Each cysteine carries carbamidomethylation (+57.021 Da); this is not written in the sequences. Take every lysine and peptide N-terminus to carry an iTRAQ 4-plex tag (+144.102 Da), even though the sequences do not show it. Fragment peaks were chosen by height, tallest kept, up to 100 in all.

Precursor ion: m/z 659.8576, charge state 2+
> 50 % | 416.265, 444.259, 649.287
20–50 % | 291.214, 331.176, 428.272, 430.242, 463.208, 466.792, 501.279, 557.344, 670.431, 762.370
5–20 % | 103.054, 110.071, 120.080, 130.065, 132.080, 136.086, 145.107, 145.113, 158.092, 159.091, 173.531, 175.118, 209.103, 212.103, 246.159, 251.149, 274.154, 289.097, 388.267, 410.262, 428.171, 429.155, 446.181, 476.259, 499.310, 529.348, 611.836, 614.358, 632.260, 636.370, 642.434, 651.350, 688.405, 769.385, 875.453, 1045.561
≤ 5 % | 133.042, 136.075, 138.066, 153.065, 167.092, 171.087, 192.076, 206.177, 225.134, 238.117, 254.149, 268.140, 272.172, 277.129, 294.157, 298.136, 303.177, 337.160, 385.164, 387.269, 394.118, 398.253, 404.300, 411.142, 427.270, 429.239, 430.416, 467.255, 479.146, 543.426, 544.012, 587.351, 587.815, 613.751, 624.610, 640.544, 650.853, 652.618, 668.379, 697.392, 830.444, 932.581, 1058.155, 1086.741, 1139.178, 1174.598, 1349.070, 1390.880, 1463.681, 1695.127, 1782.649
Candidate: EGLLLWCQR (confidence 99%)
Theoretical neutral mass: 1317.6985 Da; Precursor mass error: +1.6 ppm; Matched intensity: 50%; Precursor neutral mass: 1317.701 Da; Order taken from the database: none
Fragment ions:
175.118: y1
303.177: y2
463.208: y3
649.287: y4
762.370: y5
875.453: y6
1045.561: y8
274.154: b1
331.176: b2
444.259: b3
557.344: b4
670.431: b5
158.092: y1-NH3
446.181: y3-NH3
632.260: y4-NH3
246.159: a1
416.265: a3
529.348: a4
642.434: a5
650.853: precursor-H2O++
651.350: precursor-NH3++
289.097: internal CQ
133.042: C(cam) immonium
159.091: W immonium

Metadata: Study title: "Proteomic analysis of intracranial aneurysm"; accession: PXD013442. Derived from Homo sapiens. Proteolysis: trypsin. Precursors were fragmented using HCD; instrument: LTQ Orbitrap.